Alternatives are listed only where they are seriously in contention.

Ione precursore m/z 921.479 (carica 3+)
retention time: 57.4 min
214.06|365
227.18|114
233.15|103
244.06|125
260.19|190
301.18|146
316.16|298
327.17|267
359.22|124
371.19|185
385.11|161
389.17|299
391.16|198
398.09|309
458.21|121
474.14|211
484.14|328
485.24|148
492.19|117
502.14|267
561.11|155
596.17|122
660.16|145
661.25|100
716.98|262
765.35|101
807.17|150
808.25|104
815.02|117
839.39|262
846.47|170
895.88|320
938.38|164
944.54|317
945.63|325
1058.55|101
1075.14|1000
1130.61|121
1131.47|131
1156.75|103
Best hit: SVSDLIPYHYVTTDINHWYVVIK
P(correct): 0.90
Modifications: none | Monoisotopic mass: 2761.4116 Da | Bond coverage: 8 of 22 | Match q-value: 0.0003 | From protein: Rap phosphatase (rapP, R9RWQ9) | Organism: Bacillus subtilis | Measured neutral mass: 2761.415 Da | Stretches of unproven order: S1-D4, P7-I15, H17-Y19, I22-K23
Annotated peaks: y2+ (260.19); y3+ (359.22); y4+ (458.21); y7+ (944.54); y8+ (1058.55); y17+++ (716.98); y18++ (1131.47); b4+ (389.17); b5+ (502.14); b4-H2O+ (371.19); b5-H2O+ (484.14)

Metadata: The sample analysed here came from Bacillus subtilis subsp. subtilis NCIB 3610 = ATCC 6051 = DSM 10. Recorded for this sample: strain: NCIB 3610; material: pellicle biofilm cells; time: 28 h. Protease: trypsin. Fragmentation type: HCD. Expect fragment mass errors of up to 0.5 m/z.